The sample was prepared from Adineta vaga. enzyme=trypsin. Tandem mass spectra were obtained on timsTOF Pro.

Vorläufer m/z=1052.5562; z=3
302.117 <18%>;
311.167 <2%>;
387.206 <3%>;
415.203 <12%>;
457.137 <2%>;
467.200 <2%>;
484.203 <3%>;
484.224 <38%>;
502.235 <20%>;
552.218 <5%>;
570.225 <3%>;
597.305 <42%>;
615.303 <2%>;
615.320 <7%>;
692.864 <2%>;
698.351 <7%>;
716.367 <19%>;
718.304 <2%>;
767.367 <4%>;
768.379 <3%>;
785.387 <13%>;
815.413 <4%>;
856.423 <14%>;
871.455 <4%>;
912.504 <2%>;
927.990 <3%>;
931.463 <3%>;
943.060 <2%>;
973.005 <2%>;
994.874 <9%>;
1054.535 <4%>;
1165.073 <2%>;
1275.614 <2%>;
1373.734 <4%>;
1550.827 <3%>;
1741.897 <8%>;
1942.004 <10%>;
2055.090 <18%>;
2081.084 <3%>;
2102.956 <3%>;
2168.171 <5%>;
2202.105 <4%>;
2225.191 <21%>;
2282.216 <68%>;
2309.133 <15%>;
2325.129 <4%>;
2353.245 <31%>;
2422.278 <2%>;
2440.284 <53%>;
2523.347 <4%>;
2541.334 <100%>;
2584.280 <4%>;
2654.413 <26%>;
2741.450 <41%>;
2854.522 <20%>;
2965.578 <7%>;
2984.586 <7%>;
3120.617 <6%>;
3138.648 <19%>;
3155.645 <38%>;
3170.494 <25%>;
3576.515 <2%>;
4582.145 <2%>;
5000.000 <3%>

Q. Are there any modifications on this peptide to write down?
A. Yes, it is modified: acetylation on the N-terminus.

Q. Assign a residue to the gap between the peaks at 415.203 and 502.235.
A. The residue matching the gap of 87.032 is serine (S), residue mass 87.032.

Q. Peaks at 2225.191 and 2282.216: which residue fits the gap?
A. The difference is 57.025, which corresponds to glycine (G), residue mass 57.021.

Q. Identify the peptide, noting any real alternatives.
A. (ac)-MQLSITSAGGILSLLDENTEKGPVYALHR - confident

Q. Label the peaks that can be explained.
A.
912.504,y8
692.864,y12++
1741.897,y15
871.455,y15++
927.990,y16++
1942.004,y17
2055.090,y18
2168.171,y19
2225.191,y20
2282.216,y21
2353.245,y22
2440.284,y23
2541.334,y24
2654.413,y25
2741.450,y26
2854.522,y27
994.874,y28+++
302.117,b2
415.203,b3
502.235,b4
615.320,b5
716.367,b6
931.463,b9
2422.278,y23-H2O
2523.347,y24-H2O
2965.578,y28-NH3
484.224,b4-H2O
597.305,b5-H2O
698.351,b6-H2O
785.387,b7-H2O
856.423,b8-H2O
387.206,a3
3155.645,parent